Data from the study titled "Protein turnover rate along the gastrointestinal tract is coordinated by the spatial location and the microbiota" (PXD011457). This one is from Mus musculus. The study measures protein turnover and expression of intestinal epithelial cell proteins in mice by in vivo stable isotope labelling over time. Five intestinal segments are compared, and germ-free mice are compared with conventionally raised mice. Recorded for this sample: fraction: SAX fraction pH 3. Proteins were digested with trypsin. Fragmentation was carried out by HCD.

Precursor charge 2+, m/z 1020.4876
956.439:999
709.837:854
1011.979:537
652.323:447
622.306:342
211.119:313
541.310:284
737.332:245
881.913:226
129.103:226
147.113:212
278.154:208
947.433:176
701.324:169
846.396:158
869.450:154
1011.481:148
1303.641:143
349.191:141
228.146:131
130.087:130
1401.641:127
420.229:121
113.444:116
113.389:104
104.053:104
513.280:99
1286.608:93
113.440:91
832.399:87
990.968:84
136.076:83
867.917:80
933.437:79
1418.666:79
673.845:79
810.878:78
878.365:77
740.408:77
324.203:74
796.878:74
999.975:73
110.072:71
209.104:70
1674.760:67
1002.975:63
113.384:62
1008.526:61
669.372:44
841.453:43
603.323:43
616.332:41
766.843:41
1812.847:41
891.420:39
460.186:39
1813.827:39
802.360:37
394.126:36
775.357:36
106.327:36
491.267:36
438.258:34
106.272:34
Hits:
1. ARLAEQAERYDDMAAAMK	firm, 99%
PTMs: none | Chemical formula: C84H138N26O29S2 | Theoretical neutral mass: 2038.9564 Da | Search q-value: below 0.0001 | Protein: 14-3-3 protein gamma (Ywhag, P61982) | Order not shown by the fragments: A1-R2, L3-E5, Y10-D11
Peaks accounted for: 147.113 y1+, 278.154 y2+, 349.191 y3+, 420.229 y4+, 491.267 y5+, 622.306 y6+, 737.332 y7+, 228.146 b2+, 541.310 b5+, 669.372 b6+, 740.408 b7+, 869.450 b8+, 513.280 b9++, 1303.641 b11+, 652.323 b11++, 1418.666 b12+, 709.837 b12++, 775.357 b13++, 810.878 b14++, 846.396 b15++, 881.913 b16++, 947.433 b17++, 129.103 y1-H2O+, 130.087 y1-NH3+, 211.119 b2-NH3+, 324.203 b3-NH3+, 1008.526 b9-NH3+, 1286.608 b11-NH3+, 1401.641 b12-NH3+, 701.324 b12-NH3++, 766.843 b13-NH3++, 802.360 b14-NH3++, 1674.760 b15-NH3+, 841.453 a8+, 1011.481 parent-H2O++, 1011.979 parent-NH3++, 394.126 internal YDD, 104.053 imm M, 136.076 imm Y